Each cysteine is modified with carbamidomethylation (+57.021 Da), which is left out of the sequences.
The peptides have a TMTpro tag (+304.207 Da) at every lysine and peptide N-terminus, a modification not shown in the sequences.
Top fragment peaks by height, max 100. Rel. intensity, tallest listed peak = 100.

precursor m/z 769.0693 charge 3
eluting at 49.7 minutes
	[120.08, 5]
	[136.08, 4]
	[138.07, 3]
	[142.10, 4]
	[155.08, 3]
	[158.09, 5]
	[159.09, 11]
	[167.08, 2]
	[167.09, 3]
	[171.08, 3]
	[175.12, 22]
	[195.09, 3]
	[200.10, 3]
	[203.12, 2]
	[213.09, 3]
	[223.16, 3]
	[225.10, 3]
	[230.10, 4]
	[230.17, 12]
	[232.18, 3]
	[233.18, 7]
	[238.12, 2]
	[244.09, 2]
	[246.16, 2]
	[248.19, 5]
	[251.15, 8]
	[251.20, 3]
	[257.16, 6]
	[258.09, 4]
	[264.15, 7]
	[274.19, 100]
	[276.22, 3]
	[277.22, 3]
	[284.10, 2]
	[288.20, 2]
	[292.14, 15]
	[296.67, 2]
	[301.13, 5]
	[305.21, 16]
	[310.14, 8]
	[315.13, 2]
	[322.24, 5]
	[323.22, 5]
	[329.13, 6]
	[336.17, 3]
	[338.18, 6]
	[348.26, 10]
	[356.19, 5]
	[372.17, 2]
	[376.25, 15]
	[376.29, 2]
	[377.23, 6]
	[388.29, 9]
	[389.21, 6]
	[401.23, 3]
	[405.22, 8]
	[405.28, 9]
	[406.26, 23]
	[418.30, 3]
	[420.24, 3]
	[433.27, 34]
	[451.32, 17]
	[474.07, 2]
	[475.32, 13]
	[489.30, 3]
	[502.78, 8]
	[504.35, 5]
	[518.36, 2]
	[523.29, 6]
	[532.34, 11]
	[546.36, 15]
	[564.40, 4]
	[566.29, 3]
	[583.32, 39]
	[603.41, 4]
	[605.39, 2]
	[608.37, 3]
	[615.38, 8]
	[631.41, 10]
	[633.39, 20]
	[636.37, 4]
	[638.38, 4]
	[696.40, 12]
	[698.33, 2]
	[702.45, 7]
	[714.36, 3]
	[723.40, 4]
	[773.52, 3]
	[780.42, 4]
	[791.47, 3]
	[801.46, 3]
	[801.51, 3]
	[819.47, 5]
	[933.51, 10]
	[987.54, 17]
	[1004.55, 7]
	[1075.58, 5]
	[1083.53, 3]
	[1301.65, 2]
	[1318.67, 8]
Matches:
#1 QLSWNAAQDPGHLPPDVR (99%)
PTMs: only the fixed ones; Intensity explained: 58%; Source protein: G-protein-signaling modulator 1 (Gpsm1, Q9R080); Position in protein: 162-179; Taxon: Rattus norvegicus; Precursor neutral mass: 2304.186 Da
Annotated peaks: 155.08 (int(PG)); 158.09 (y1-NH3+); 159.09 (imm(W)); 167.09 (int(GH-CO)); 175.12 (y1+); 195.09 (int(GH)); 200.10 (int(AQ)); 213.09 (int(DP)); 223.16 (int(HL-CO)); 244.09 (int(QD)); 251.15 (int(HL)); 257.16 (y2-NH3+); 274.19 (y2+); 292.14 (int(PGH)); 301.13 (int(WN)); 305.21 (intact tag); 310.14 (int(PPD)); 315.13 (int(AQD)); 372.17 (int(WNA)); 389.21 (y3+); 405.22 (int(PGHL)); 405.28 (a1+); 433.27 (b1+); 518.36 (a2+); 546.36 (b2+); 566.29 (y5-NH3+); 583.32 (y5+); 605.39 (a3+); 615.38 (b3-H2O+); 633.39 (b3+); 696.40 (y6+); 791.47 (a4+); 801.46 (b4-H2O+); 819.47 (b4+); 933.51 (b5+); 987.54 (y9+); 1004.55 (b6+); 1075.58 (b7+); 1301.65 (y12+); 1318.67 (b9+)

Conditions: The sample comes from Rattus norvegicus. Conditions of this sample: material: whole brain. Protease for the digest: trypsin. Instrument = Orbitrap Fusion; fragmentation = HCD.